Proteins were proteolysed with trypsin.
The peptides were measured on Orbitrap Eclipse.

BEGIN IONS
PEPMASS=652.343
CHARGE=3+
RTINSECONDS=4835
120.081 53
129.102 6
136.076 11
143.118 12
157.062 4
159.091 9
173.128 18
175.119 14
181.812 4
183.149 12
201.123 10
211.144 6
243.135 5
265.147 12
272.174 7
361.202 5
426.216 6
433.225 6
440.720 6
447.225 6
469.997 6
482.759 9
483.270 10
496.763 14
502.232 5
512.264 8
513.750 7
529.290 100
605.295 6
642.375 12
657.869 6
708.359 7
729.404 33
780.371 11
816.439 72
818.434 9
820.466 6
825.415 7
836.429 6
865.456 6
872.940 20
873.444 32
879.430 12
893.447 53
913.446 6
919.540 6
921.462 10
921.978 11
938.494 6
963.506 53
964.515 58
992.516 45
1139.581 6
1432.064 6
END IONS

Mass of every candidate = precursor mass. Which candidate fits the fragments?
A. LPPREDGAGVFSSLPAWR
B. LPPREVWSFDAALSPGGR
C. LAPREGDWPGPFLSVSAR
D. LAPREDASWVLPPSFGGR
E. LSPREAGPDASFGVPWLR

Answer: A, LPPREDGAGVFSSLPAWR. How many b and y ions match? 18 for A, 5 for B, 2 for C, 3 for D and 3 for E.

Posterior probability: 0.99
Fragment matches: 175.12 is y1, 361.20 is y2, 529.29 is y4, 265.15 is y4(2+), 642.38 is y5, 729.40 is y6, 816.44 is y7, 963.51 is y8, 872.94 is y16(2+), 921.46 is y17(2+), 211.14 is b2, 708.36 is b6, 836.43 is b8, 893.45 is b9, 447.23 is b9(2+), 992.52 is b10, 496.76 is b10(2+), 1139.58 is b11, 512.26 is y4-NH3, 605.30 is b12-NH3(2+), 183.15 is a2, 865.46 is a9, 964.52 is a10, 173.13 is int. SL-CO, 201.12 is int. SL, 120.08 is imm F, 159.09 is imm W, 873.44 is y16(2+) iso1
Likely also present: SRPTPIPAVVLTYDVTAR (3+), giving 820.47 is b8, 825.42 is y7, 919.54 is b9, 938.49 is y8